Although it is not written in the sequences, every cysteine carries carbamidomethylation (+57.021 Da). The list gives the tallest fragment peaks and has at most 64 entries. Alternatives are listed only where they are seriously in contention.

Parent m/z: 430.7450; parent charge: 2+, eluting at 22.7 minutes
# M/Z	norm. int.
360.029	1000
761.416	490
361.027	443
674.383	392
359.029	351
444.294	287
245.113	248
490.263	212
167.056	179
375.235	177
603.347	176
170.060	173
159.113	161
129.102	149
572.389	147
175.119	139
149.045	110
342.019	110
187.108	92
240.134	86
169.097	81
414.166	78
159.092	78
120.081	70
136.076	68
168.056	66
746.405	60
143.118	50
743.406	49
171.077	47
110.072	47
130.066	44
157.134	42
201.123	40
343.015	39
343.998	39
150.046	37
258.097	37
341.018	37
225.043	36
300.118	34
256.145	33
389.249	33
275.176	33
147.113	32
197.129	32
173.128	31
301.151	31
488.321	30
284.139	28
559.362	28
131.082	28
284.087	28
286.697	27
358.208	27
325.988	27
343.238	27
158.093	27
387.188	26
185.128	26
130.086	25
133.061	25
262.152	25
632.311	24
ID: VSALDLSR, 99%
Elemental formula: C36H65N11O13
Monoisotopic mass: 859.4763 Da
Share of listed intensity explained: 32%
Bond coverage: 7 of 7
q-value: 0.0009
Observed mass: 859.475 Da
Order taken from the database: none
Peak labels:
175.119 → y1
262.152 → y2
375.235 → y3
490.263 → y4
603.347 → y5
674.383 → y6
761.416 → y7
187.108 → b2
158.093 → y1-NH3
358.208 → y3-NH3
743.406 → y7-H2O
169.097 → b2-H2O
240.134 → b3-H2O
159.113 → a2
387.188 → SALD internal

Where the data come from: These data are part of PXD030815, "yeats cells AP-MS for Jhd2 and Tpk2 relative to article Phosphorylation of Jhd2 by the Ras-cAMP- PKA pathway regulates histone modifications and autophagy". The material is from Saccharomyces cerevisiae. Experimental condition: material: affinity-purified protein complexes from cell lysate; medium: YPD rich medium; time: grown to OD600 1.0; extract: anti-FLAG or IgG bead affinity purification, on-bead trypsin digest. Digestion protease: trypsin. MS/MS on Q Exactive HF, fragmentation by HCD.